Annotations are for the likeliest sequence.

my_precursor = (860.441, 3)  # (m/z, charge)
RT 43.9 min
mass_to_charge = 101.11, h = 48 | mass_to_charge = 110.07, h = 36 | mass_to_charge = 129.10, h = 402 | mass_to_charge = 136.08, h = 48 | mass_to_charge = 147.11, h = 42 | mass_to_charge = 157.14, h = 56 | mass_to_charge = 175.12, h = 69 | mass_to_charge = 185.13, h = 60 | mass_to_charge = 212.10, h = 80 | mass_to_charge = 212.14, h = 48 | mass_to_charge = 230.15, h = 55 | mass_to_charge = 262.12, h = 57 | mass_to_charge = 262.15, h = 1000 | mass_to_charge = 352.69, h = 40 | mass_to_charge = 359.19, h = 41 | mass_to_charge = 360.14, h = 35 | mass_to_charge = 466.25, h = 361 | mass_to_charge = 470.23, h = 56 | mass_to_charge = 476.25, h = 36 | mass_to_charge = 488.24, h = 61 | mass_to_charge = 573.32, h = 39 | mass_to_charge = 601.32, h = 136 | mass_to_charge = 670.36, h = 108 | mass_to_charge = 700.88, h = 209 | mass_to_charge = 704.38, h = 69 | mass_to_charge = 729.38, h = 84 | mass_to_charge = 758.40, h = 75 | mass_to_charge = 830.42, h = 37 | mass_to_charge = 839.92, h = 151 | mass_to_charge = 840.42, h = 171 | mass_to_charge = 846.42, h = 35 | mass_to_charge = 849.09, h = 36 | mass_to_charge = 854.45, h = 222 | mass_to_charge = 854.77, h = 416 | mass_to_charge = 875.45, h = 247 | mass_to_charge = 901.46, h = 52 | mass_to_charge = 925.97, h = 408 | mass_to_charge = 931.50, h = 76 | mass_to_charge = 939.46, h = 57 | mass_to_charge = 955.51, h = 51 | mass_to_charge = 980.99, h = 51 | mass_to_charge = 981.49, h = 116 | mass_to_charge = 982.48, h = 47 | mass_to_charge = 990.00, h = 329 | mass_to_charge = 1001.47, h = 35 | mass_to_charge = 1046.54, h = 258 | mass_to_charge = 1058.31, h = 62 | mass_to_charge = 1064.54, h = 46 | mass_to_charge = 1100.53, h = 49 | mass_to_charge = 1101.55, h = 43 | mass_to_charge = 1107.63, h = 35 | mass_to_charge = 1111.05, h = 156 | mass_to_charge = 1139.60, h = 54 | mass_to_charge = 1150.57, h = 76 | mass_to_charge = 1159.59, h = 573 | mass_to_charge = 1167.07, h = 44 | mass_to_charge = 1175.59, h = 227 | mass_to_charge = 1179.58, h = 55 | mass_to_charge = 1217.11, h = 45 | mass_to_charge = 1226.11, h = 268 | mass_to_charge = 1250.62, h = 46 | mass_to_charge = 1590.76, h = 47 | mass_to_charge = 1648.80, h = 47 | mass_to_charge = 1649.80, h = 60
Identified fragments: {"175.12": "y(1)", "262.15": "y(2)", "476.25": "y(4)", "931.50": "y(8)", "466.25": "y(8)++", "700.88": "y(13)++", "758.40": "y(14)++", "839.92": "y(15)++", "875.45": "y(16)++", "925.97": "y(17)++", "990.00": "y(18)++", "1046.54": "y(19)++", "1111.05": "y(20)++", "1175.59": "y(21)++", "1226.11": "y(22)++", "230.15": "b(2)", "359.19": "b(3)", "488.24": "b(4)", "601.32": "b(5)", "729.38": "b(6)", "830.42": "b(7)", "901.46": "b(8)", "1064.54": "b(9)", "1250.62": "b(11)", "1648.80": "b(15)", "1159.59": "b(21)++", "1100.53": "y(10)-NH3", "980.99": "y(18)-H2O++", "981.49": "y(18)-NH3++", "1167.07": "y(21)-NH3++", "1217.11": "y(22)-H2O++", "212.14": "b(2)-H2O", "470.23": "b(4)-H2O", "1150.57": "b(21)-H2O++", "101.11": "a(1)", "854.45": "p-H2O+++", "854.77": "p-NH3+++", "157.14": "int. AL-CO", "185.13": "int. AL", "360.14": "int. TEE", "136.08": "imm Y", "840.42": "y(15)++ iso1", "1649.80": "b(15) iso1"}
Proposed peptides:
#1 KTEELQTAYDALVADLRGEVDSR (prob. 0.99)
Monoisotopic mass: 2578.2875 Da; Share of listed intensity explained: 82%; Source protein: Flagellar motor protein MotB (C3Y92_18485, A0A4P6HPA4); Location: 65-87; Observed mass: 2578.301 Da; Residues the ladder does not order: L12-D15, L16-E19, V20-D21

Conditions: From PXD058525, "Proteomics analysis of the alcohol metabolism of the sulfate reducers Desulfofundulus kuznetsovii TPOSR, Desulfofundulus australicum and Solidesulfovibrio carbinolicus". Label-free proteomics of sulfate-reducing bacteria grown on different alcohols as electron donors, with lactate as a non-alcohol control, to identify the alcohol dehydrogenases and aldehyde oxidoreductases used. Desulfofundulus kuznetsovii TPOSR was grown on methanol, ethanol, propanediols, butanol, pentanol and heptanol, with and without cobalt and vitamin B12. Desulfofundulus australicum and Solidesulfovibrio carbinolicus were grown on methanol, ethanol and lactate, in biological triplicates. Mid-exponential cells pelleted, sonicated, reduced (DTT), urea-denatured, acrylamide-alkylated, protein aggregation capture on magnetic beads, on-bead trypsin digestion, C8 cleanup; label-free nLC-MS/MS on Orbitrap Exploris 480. Conditions of this sample: material: cells; genotype: wild type; treatment: electron donor: methanol; dose: 20 mM; medium: sulfate basal medium with cobalt and vitamin B12; time: mid-exponential phase. The sample was digested using trypsin. Spectra from Orbitrap Exploris 480, fragmentation method HCD.